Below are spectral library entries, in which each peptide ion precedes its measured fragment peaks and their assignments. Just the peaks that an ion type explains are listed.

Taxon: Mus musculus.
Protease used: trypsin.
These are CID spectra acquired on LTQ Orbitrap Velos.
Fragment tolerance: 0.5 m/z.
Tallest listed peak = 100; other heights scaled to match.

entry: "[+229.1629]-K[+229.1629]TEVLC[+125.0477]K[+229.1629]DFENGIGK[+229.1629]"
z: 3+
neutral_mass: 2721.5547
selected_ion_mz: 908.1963
m_z: [865.69, 587.31, 1229.67, 993.46, 1003.82, 1060.94, 994.51, 1146.11, 1068.84, 847.70, 717.47, 817.33, 1029.55, 588.27, 1030.57, 433.28, 376.28]
relInt: [100, 45, 44, 41, 37, 31, 24, 22, 22, 15, 15, 13, 12, 10, 9, 9, 8]
ann: ["b8^2", "b1", "a6", "y7", "b10^2", "b11^2", "y7 13C", "b13^2", "y14^2", "y10^2", "y5", "b3", "b5", "b1 13C", "b5 13C", "y2", "y1"]
Match probability: 99%

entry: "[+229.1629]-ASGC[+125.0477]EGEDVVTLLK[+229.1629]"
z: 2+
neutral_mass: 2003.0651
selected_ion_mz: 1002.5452
m_z: [1103.33, 1202.60, 802.40, 901.62, 703.42, 489.30, 376.27, 1628.69, 1384.62, 988.44, 1301.65, 1385.52, 1016.66, 645.24, 673.40, 989.33]
relInt: [100, 80, 69, 61, 51, 39, 30, 25, 19, 19, 18, 17, 15, 15, 15, 14]
ann: ["b8", "y9 or b9", "b5 or y5", "y6", "y4", "y2", "y1", "b13", "b11-H2O", "b7", "b10", "b11-H2O 13C", "y7", "a4", "b4", "b7 13C"]
Match probability: 99%

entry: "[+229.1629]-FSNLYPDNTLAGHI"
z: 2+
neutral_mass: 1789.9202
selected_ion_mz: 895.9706
m_z: [830.85, 854.44, 937.43, 691.43, 1066.44, 725.40, 1394.65, 726.36, 1100.52, 1465.74, 578.44]
relInt: [100, 56, 23, 22, 20, 20, 13, 12, 11, 11, 8]
ann: ["b13^2", "b5", "y9", "b4", "b7", "y7", "b10", "y7 13C", "y10", "b11", "b3"]
Match probability: 99%

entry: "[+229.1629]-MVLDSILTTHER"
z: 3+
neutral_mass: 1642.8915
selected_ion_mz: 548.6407
m_z: [643.27, 757.37, 756.36, 775.38, 888.44, 644.28, 378.89, 542.27, 889.46, 776.37, 479.09, 688.39, 735.71, 758.36, 441.22, 435.61, 689.38, 322.33, 444.97, 501.53, 573.25, 460.32, 870.43, 304.18, 1001.50, 738.35, 221.24]
relInt: [100, 64, 62, 56, 52, 48, 39, 38, 38, 32, 30, 29, 24, 23, 22, 21, 16, 14, 12, 10, 9, 8, 8, 8, 6, 5, 5]
ann: ["y5", "b5-H2O", "y6", "b5", "b6", "y5 13C", "y6^2", "y4", "b6 13C", "b5 13C", "y8^2", "b4", "b11^2", "b5-H2O 13C", "y3", "y7^2 or b6-H2O^2", "b4 13C", "y5^2", "b6^2", "b7^2", "b3", "b2", "b6-H2O", "y2", "b7", "y6-H2O", "y3^2"]
Match probability: 99%